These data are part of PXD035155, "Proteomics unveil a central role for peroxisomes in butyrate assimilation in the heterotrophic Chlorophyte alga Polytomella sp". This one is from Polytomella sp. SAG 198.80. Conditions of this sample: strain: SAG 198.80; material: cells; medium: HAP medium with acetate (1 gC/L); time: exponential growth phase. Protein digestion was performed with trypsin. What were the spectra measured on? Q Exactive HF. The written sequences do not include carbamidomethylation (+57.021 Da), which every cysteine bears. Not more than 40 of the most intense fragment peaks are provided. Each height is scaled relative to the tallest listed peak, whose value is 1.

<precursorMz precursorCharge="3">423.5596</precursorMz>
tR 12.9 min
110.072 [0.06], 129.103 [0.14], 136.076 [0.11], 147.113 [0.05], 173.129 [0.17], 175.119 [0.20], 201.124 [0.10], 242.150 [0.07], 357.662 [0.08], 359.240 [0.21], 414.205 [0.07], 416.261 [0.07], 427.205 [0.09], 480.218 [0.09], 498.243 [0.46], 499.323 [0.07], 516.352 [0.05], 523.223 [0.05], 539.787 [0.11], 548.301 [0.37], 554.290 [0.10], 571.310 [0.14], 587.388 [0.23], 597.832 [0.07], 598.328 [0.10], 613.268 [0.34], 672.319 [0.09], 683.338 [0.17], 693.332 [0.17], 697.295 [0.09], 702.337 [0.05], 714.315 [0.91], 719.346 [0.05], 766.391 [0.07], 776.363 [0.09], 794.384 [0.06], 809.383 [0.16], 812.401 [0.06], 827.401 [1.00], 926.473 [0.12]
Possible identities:
* LQTVLTDAHDR [firm]
Modified residues: none; Elemental formula: C53H89N17O19; Monoisotopic mass: 1267.6521 Da; Matched intensity: 59%; From protein: WDR36/Utp21 N-terminal domain-containing protein (PPAR00522_LOCUS16480, A0A7S0VDE9); Residues: 289-299; Measured neutral mass: 1267.657 Da; Order not fixed by the main ion series: L1-Q2, H9-D10
Annotation:
175.119	y1 +R
427.205	y3 +HD
498.243	y4 +A
613.268	y5 +D
714.315	y6 +T
357.662	y6++
827.401	y7 +L
414.205	y7++
926.473	y8 +V
242.150	b2 +LQ
697.295	y6-NH3
809.383	y7-H2O
173.129	internal TV-CO
201.124	internal TV
110.072	immonium H